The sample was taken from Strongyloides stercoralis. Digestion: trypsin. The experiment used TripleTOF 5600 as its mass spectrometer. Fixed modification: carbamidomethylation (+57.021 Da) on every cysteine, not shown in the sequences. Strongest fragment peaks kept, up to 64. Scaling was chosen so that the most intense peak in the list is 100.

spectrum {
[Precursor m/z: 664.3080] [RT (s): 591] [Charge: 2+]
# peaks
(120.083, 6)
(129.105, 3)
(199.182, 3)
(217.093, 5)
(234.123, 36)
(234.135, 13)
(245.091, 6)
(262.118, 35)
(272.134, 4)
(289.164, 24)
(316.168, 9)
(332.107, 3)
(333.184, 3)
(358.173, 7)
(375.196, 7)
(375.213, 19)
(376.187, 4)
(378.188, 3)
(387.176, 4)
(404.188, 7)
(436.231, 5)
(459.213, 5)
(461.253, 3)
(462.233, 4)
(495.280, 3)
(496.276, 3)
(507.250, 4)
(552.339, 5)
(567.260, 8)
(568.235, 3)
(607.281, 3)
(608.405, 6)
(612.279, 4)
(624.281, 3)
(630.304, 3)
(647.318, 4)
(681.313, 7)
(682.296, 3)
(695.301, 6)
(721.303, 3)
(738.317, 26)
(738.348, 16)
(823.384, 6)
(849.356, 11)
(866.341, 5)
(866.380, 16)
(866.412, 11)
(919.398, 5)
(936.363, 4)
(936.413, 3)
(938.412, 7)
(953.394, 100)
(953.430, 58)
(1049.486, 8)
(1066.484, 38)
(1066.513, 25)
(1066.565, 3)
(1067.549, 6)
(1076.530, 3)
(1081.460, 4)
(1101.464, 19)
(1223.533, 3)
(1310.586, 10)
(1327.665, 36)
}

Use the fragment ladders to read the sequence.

From precursor m/z 664.3080 and charge 2+, the neutral mass comes to 1326.601 Da.

y series, read from the C-terminus, starting from water plus a proton (19.018):
y2 289.164: +270.146 = possibly N + R (order not shown)
y3 404.188: +115.024 = D
y4 567.260: +163.072 = Y
y6 738.317: +171.057 = possibly G + N (order not shown)
y7 866.380: +128.063 = Q
y8 953.394: +87.014 = S
y9 1066.484: +113.090 = L/I
End of the y ladder to MH+: 261.12 = possibly F + N (order not shown)

b ladder, starting at 1.007 for a proton, read from the N-terminus:
b2 262.118: +261.111 = possibly F + N (order not shown)
b3 375.196: +113.078 = L/I
b4 462.233: +87.037 = S
b6 647.318: +185.085 = possibly A + N, or G + Q (order not shown)

b 647.318 plus y 738.317 differs from the neutral mass plus two protons by 57.02 = G
b 647.318 plus y 567.260 differs from the neutral mass plus two protons by 114.04 = N

These singly charged ions give only part of the sequence: [gap 261.111]LSQGNYD[gap 270.146]. Each L may be isoleucine.

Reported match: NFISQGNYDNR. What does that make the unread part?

NF weighs 261.111, for the gap of 261.111.
NR weighs 270.144, for the gap of 270.146.
The whole peptide comes to 1326.595 Da, against 1326.601 measured.

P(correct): 99%
Peak labels:
ion	m/z
immonium F	120.083
a2	234.123
b2-NH3	245.091
b2	262.118
y2-NH3	272.134
y2	289.164
b3-NH3	358.173
b3	375.196
y3	404.188
b4	462.233
y4	567.260
y10(2+)	607.281
b6	647.318
y6-NH3	721.303
y6	738.317
y7-NH3	849.356
y7	866.380
y8-NH3	936.363
y8	953.394
y9	1066.484